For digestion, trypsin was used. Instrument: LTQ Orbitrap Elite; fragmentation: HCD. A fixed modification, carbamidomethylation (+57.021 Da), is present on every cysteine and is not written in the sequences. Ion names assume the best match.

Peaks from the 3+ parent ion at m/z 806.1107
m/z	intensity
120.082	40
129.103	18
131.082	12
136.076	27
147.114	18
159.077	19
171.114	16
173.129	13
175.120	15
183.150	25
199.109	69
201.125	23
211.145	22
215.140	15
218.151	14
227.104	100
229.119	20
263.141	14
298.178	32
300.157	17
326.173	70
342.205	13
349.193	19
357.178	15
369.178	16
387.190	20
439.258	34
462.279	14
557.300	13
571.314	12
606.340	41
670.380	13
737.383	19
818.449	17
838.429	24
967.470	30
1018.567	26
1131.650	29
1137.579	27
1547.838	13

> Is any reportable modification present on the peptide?
No, none.

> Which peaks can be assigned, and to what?
y1-H2O (129.10); a2 (131.08); y1 (147.11); b2 (159.08); y2-NH3 (201.13); y2 (218.15); int(AID) (300.16); int(IDL) (342.21); y3 (349.19); int(IDQ) (357.18); b4-H2O (369.18); b4 (387.19); y4 (462.28); b6 (571.31); b7 (670.38); y7 (818.45); b9-H2O (838.43); y9 (1018.57); y10 (1131.65)

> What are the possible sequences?
#1 SAIDLAVDATNTILSIDQIIMAK: 99%

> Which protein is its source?
T-complex protein 1 subunit theta (CCT8, P47828), residues 498 to 520.

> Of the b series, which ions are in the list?
b2, b4, b6 and b7.

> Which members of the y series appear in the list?
y1, y2, y3, y4, y7, y9 and y10.

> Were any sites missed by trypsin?
No.